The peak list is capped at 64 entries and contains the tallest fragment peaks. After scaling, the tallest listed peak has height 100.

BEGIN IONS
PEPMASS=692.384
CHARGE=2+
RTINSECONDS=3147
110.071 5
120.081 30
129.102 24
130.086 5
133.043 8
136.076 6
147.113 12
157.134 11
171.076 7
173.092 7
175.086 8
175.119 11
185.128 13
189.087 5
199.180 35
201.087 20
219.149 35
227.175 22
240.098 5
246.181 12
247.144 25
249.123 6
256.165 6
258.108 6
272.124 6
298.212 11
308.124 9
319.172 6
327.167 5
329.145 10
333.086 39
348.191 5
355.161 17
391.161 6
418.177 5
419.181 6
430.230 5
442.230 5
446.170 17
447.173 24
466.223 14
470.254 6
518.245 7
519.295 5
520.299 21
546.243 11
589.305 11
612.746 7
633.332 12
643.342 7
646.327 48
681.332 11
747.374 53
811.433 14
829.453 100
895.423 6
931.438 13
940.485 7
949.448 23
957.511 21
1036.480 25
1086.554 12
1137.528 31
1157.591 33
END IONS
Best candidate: LIAEQPVSQVGSR (confidence 99%)
Mods: none
Monoisotopic mass: 1382.7518 Da
Intensity explained: 31%
Stretches of unproven order: P6-V7, S8-V10, G11-S12
Annotation:
- 175.119: y(1)
- 319.172: y(3)
- 633.332: y(6)
- 829.453: y(8)
- 957.511: y(9)
- 1086.554: y(10)
- 1157.591: y(11)
- 227.175: b(2)
- 298.212: b(3)
- 940.485: y(9)-NH3
- 470.254: y(9)-H2O++
- 199.180: a(2)
- 329.145: internal AEQ
- 355.161: internal EQP
- 442.230: internal IAEQ

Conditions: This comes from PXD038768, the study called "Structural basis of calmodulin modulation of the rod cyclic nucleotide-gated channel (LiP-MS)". Sample: Bos taurus. Limited proteolysis coupled to mass spectrometry (LiP-MS) was used to map structural changes in the rod cyclic nucleotide-gated channel when it binds calmodulin, directly in native bovine rod outer segment membranes. Membrane suspensions were incubated with increasing amounts of calmodulin (0-3 ug) and briefly digested with proteinase K (LiP), or mock-treated with water as trypsin-only controls, in quadruplicates. Conditions of this sample: material: rod outer segment membranes. The digestion used trypsin. Fragmentation: HCD; instrument: Orbitrap Exploris 480.